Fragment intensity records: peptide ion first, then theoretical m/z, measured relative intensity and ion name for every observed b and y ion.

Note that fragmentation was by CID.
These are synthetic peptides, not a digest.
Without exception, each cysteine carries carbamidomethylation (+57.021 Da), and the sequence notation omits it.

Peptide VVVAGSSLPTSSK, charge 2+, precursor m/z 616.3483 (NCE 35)
1) 199.144:180 (b2)
2) 234.145:20 (y2)
3) 298.213:230 (b3)
4) 321.177:40 (y3)
5) 369.250:240 (b4)
6) 403.716:10 (y8^2+)
7) 422.225:20 (y4)
8) 426.271:100 (b5)
9) 467.746:20 (y10^2+)
10) 513.303:100 (b6)
11) 517.280:859 (y11^2+)
12) 519.277:829 (y5)
13) 566.814:50 (y12^2+)
14) 600.335:90 (b7)
15) 632.361:300 (y6)
16) 713.419:350 (b8)
17) 719.393:290 (y7)
18) 806.425:330 (y8)
19) 810.472:20 (b9)
20) 863.447:999 (y9)
21) 911.520:30 (b10)
22) 934.484:649 (y10)
23) 998.552:30 (b11)
24) 1033.552:569 (y11)
25) 1085.584:40 (b12)

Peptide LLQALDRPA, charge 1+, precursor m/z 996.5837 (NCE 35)
1) 343.209:360 (y3)
2) 355.234:40 (b3)
3) 426.271:90 (b4)
4) 458.236:20 (y4)
5) 539.355:70 (b5)
6) 571.320:20 (y5)
7) 642.357:60 (y6)
8) 654.382:60 (b6)
9) 770.416:50 (y7)
10) 810.483:999 (b7)
11) 883.500:20 (y8)
12) 907.536:210 (b8)

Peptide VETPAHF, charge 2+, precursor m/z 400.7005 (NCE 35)
1) 229.118:509 (b2)
2) 286.645:30 (y5^2+)
3) 303.145:10 (y2)
4) 318.161:30 (b6^2+)
5) 330.166:160 (b3)
6) 374.182:30 (y3)
7) 471.235:250 (y4)
8) 498.256:80 (b5)
9) 572.283:999 (y5)
10) 635.315:10 (b6)
11) 701.325:50 (y6)

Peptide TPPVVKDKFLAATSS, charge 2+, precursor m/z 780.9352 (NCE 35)
1) 294.130:70 (y3)
2) 296.160:80 (b3)
3) 365.167:50 (y4)
4) 395.229:140 (b4)
5) 433.261:10 (b8^2+)
6) 436.204:60 (y5)
7) 494.297:290 (b5)
8) 506.795:20 (b9^2+)
9) 534.290:20 (y10^2+)
10) 549.288:70 (y6)
11) 563.337:70 (b10^2+)
12) 583.824:270 (y11^2+)
13) 598.856:170 (b11^2+)
14) 622.392:70 (b6)
15) 633.359:50 (y12^2+)
16) 634.374:939 (b12^2+)
17) 681.885:909 (y13^2+)
18) 684.898:999 (b13^2+)
19) 696.356:120 (y7)
20) 728.414:989 (b14^2+)
21) 730.411:739 (y14^2+)
22) 737.419:250 (b7)
23) 824.451:190 (y8)
24) 865.514:130 (b8)
25) 939.478:280 (y9)
26) 1012.583:170 (b9)
27) 1067.573:370 (y10)
28) 1125.667:480 (b10)
29) 1166.642:250 (y11)
30) 1196.704:400 (b11)
31) 1265.710:140 (y12)
32) 1267.741:210 (b12)
33) 1362.763:549 (y13)
34) 1368.789:20 (b13)

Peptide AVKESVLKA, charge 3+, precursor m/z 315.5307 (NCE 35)
1) 166.121:34 (y3^2+)
2) 171.113:119 (b2)
3) 214.629:34 (b4^2+)
4) 215.655:68 (y4^2+)
5) 218.150:34 (y2)
6) 258.145:85 (b5^2+)
7) 259.171:34 (y5^2+)
8) 299.208:51 (b3)
9) 307.679:102 (b6^2+)
10) 331.234:643 (y3)
11) 387.740:999 (y7^2+)
12) 428.250:68 (b4)
13) 430.302:51 (y4)
14) 437.274:372 (y8^2+)
15) 515.282:85 (b5)
16) 517.334:34 (y5)

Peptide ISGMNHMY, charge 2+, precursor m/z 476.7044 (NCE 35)
1) 182.081:387 (y1)
2) 201.123:306 (b2)
3) 258.145:41 (b3)
4) 313.122:102 (y2)
5) 320.647:61 (b6^2+)
6) 348.136:143 (y5^2+)
7) 376.646:102 (y6^2+)
8) 386.167:449 (b7^2+)
9) 389.185:61 (b4)
10) 420.162:82 (y7^2+)
11) 450.181:82 (y3)
12) 564.224:204 (y4)
13) 640.287:102 (b6)
14) 695.264:61 (y5)
15) 752.285:999 (y6)
16) 771.328:367 (b7)
17) 839.317:510 (y7)

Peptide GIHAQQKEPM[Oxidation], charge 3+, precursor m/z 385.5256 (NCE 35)
1) 166.053:61 (y1)
2) 254.137:46 (b5^2+)
3) 263.106:92 (y2)
4) 308.172:261 (b3)
5) 318.167:31 (b6^2+)
6) 324.655:31 (y5^2+)
7) 446.735:123 (b8^2+)
8) 492.732:61 (y8^2+)
9) 495.262:999 (b9^2+)
10) 507.267:61 (b5)
11) 520.244:108 (y4)
12) 635.326:31 (b6)
13) 648.302:31 (y5)

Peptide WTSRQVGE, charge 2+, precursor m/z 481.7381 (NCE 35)
1) 148.060:90 (y1)
2) 205.082:440 (y2)
3) 288.134:290 (b2)
4) 304.150:80 (y3)
5) 330.167:40 (b5^2+)
6) 379.701:120 (b6^2+)
7) 408.212:160 (b7^2+)
8) 432.209:60 (y4)
9) 531.267:60 (b4)
10) 588.310:60 (y5)
11) 659.326:160 (b5)
12) 675.342:999 (y6)
13) 758.394:629 (b6)
14) 776.390:180 (y7)
15) 815.416:190 (b7)

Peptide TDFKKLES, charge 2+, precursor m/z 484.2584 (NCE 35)
1) 217.082:170 (b2)
2) 235.092:10 (y2)
3) 364.150:30 (b3)
4) 367.216:80 (b6^2+)
5) 376.221:999 (y6^2+)
6) 431.737:170 (b7^2+)
7) 433.735:70 (y7^2+)
8) 476.271:80 (y4)
9) 604.366:100 (y5)
10) 620.340:30 (b5)
11) 733.424:60 (b6)
12) 751.435:190 (y6)
13) 862.467:20 (b7)

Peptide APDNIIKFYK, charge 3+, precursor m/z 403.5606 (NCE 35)
1) 169.097:30 (b2)
2) 457.245:61 (y3)
3) 463.279:91 (y7^2+)
4) 511.251:30 (b5)
5) 520.792:545 (y8^2+)
6) 569.319:999 (y9^2+)
7) 585.340:30 (y4)